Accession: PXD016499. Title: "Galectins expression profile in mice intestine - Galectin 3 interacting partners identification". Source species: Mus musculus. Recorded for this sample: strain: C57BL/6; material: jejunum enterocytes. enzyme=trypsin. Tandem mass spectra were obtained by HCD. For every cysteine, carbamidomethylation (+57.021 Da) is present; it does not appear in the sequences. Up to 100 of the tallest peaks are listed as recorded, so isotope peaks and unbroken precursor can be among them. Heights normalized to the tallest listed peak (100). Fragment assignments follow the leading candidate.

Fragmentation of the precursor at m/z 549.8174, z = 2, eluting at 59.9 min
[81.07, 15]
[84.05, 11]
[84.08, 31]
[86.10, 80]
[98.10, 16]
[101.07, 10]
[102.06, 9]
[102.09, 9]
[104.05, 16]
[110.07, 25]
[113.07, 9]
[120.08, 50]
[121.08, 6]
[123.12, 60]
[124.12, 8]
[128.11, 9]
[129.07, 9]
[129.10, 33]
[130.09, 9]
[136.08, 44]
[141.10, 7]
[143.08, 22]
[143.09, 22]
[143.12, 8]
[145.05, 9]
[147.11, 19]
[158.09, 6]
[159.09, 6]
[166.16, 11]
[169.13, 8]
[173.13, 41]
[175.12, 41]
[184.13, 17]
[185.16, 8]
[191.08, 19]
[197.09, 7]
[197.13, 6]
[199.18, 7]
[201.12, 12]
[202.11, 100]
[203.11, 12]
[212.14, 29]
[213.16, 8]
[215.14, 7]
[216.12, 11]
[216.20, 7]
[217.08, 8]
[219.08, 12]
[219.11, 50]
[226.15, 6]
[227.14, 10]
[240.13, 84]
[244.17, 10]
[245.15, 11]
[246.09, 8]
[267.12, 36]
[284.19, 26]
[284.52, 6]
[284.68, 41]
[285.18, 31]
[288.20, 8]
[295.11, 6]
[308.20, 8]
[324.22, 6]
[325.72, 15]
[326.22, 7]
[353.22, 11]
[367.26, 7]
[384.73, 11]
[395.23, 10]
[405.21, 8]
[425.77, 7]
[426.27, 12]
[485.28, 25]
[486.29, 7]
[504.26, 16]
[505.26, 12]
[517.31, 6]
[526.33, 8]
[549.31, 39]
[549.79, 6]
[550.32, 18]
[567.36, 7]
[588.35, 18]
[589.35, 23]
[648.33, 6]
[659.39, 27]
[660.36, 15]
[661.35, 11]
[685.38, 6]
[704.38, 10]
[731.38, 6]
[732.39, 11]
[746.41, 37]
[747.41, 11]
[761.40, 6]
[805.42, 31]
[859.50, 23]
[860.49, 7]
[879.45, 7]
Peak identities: 147.11 = y1 +K, 746.41 = y6, 859.50 = y7 +L, 240.13 = b2 +(pyro)-QK, 353.22 = b3 +L, 129.10 = y1-18, 130.09 = y1-17, 84.05 = a1, 212.14 = a2, 84.08 = immonium K-17, 86.10 = immonium L/I, 101.07 = immonium Q, 747.41 = y6 13C
Potential peptides: {"(pyro)-QKLNRDTLK": 0.90}
Modified residues: cyclisation to pyroglutamate on the N-terminus; Chemical formula: C47H83N15O15; Monoisotopic mass: 1097.6193 Da; Intensity explained: 22%; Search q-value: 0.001; Measured neutral mass: 1097.620 Da; Residues whose order the peaks leave open: Q1-K2, N4-L8